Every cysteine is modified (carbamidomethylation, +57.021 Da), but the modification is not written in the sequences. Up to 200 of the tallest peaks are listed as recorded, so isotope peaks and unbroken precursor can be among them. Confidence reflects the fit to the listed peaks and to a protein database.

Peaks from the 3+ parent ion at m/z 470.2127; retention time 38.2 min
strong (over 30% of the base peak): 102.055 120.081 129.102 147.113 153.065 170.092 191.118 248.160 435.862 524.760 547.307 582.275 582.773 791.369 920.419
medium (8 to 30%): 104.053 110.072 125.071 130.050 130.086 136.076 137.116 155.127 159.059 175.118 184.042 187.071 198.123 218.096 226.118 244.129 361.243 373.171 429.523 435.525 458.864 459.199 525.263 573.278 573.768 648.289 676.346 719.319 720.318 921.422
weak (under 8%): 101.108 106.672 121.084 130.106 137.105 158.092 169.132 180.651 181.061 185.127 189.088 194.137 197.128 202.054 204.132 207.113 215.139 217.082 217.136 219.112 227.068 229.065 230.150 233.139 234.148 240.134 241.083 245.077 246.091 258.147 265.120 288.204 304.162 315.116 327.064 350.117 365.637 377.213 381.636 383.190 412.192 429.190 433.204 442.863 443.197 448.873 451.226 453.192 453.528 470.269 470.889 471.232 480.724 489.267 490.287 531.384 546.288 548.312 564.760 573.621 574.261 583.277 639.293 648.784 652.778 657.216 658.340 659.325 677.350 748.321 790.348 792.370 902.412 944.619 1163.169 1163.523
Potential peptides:
1. NMN(+0.98)KEDEGEITK (high, 99%)
Molecular formula: C56H93N15O25S | Theoretical neutral mass: 1407.6188 Da | Matched intensity: 44% | Bonds covered: 10 of 11 | Observed mass: 1407.616 Da
Assignments: 101.108 (imm K); 102.055 (imm E); 104.053 (imm M); 129.102 (y1-18); 130.086 (y1-17); 130.106 (y1-18 13C); 147.113 (y1); 218.096 (a2); 229.065 (b2-17); 230.150 (y2-18); 246.091 (b2); 248.160 (y2); 361.243 (y3); 373.171 (int. N(+0.98)KE); 490.287 (y4); 524.760 (y9(2+)); 525.263 (y9(2+) 13C); 547.307 (y5); 548.312 (y5 13C); 582.275 (y10(2+)); 582.773 (y10(2+) 13C); 583.277 (y10(2+) 13C2); 658.340 (y6-18); 659.325 (y6-17); 676.346 (y6); 677.350 (y6 13C); 791.369 (y7); 792.370 (y7 13C); 902.412 (y8-18); 920.419 (y8); 921.422 (y8 13C)

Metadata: Sample source (organism): Homo sapiens. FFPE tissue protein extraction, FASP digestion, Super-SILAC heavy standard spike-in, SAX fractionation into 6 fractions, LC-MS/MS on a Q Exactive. Experimental condition: material: prostate tissue, FFPE radical prostatectomy; method: Super-SILAC spike-in standard, Q Exactive; extract: whole cell protein extract, FASP digest, SAX fractionation. The digestion used trypsin. The technique used to fragment the peptides was HCD.